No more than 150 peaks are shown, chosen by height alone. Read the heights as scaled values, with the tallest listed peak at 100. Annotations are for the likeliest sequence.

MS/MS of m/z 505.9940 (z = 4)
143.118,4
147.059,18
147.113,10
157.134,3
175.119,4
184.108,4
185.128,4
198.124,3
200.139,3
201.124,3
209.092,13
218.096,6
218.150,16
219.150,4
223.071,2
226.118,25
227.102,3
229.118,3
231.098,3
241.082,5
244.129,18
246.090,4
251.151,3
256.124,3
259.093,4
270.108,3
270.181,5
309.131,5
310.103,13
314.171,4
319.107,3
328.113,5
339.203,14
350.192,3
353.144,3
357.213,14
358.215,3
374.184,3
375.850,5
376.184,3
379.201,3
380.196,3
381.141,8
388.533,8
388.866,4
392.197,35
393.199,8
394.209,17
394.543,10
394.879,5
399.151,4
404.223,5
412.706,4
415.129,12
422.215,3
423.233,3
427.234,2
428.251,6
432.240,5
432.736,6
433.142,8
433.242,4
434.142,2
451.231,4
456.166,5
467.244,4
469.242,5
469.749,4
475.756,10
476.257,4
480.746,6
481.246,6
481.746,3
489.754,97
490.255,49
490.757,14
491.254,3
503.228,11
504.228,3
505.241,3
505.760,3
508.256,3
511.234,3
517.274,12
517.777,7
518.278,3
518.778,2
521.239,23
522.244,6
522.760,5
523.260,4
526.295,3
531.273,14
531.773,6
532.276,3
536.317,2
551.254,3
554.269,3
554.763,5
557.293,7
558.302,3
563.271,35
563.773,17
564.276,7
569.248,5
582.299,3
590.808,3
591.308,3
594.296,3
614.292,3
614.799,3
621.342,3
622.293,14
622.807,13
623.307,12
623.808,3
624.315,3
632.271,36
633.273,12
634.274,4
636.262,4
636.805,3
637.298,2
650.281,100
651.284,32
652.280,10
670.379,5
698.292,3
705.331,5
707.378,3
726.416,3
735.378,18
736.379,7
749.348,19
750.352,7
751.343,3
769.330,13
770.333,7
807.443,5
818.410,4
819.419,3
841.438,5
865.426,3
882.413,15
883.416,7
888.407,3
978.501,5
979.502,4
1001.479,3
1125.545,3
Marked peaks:
- 147.113: y1+ +K
- 218.150: y2+ +A
- 392.197: y3+ +C[+71.0371]
- 521.239: y4+ +E
- 650.281: y5+ +E
- 749.348: y6+ +V
- 244.129: b2+ +DK
- 357.213: b3+ +L
- 428.251: b4+ +A
- 557.293: b5+ +E
- 670.379: b6+ +L
- 807.443: b7+ +H
- 404.223: b7++
- 432.736: b8++ +G
- 978.501: b9+ +N
- 489.754: b9++
- 1125.545: b10+ +M[+15.9949]
- 563.271: b10++
- 375.850: b10+++
- 636.805: b11++ +F
- 200.139: y2-H2O+
- 201.124: y2-NH3+
- 374.184: y3-H2O+
- 503.228: y4-H2O+
- 632.271: y5-H2O+
- 226.118: b2-H2O+
- 227.102: b2-NH3+
- 339.203: b3-H2O+
- 480.746: b9-H2O++
- 481.246: b9-NH3++
- 554.269: b10-H2O++
- 554.763: b10-NH3++
- 157.134: LA-CO internal
- 185.128: LA internal
- 218.096: C[+71.0371]A-CO internal
- 229.118: VE internal
- 231.098: EE-CO internal
- 241.082: EE-H2O internal
- 246.090: C[+71.0371]A internal
- 251.151: LH internal
- 259.093: EE internal
- 309.131: HGN internal
- 314.171: LAE internal
- 319.107: GNM[+15.9949] internal
- 376.184: FVE internal
- 380.196: ELH internal
- 415.129: EEC[+71.0371]-H2O internal
- 422.215: LHGN internal
- 433.142: EEC[+71.0371] internal
- 451.231: AELH internal
- 456.166: HGNM[+15.9949] internal
- 358.215: b3+ M+1
- 393.199: y3+ M+1
- 434.142: EEC[+71.0371] internal M+1
- 481.746: b9-NH3++ M+1
- 490.255: b9++ M+1
- 490.757: b9++ M+2
- 491.254: b9++ M+3
- 504.228: y4-H2O+ M+1
- 522.244: y4+ M+1
- 558.302: b5+ M+1
- 563.773: b10++ M+1
- 564.276: b10++ M+2
- 633.273: y5-H2O+ M+1
- 634.274: y5-H2O+ M+2
- 651.284: y5+ M+1
- 750.352: y6+ M+1
- 979.502: b9+ M+1
Putative peptide: DKLAELHGNM[+15.9949]FVEEC[+71.0371]AK
ID confidence: 0.90
Mods: oxidation on M10 and propionamide on C15 | Monoisotopic mass: 2019.9394 Da | Mass error: +3.7 ppm | Share of listed intensity explained: 63% | Bonds covered: 15 of 16 | From protein: NAD-dependent protein deacylase sirtuin-6 (SIRT6, Q8N6T7) | Protein positions: 127-143 | Organism: Homo sapiens | Measured neutral mass: 2019.947 Da | Residues the ladder does not order: D1-K2

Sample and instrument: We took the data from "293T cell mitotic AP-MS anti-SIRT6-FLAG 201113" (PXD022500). The sample was prepared from Homo sapiens. The study asks how SIRT6 and the anaphase-promoting complex (APC/C) regulate each other during mitosis. HEK293T cells stably expressing FLAG-tagged SIRT6 or an empty vector were arrested in mitosis with paclitaxel, and anti-FLAG immunoprecipitates were analysed by affinity purification mass spectrometry to find SIRT6 interaction partners. Conditions of this sample: strain: HEK293T; material: cells; treatment: paclitaxel (mitotic arrest); time: mitosis; medium: DMEM with 10% fetal bovine serum; extract: anti-FLAG immunoprecipitation, in-gel digest. The protease used was trypsin. MS/MS on Q Exactive HF, fragmentation by HCD.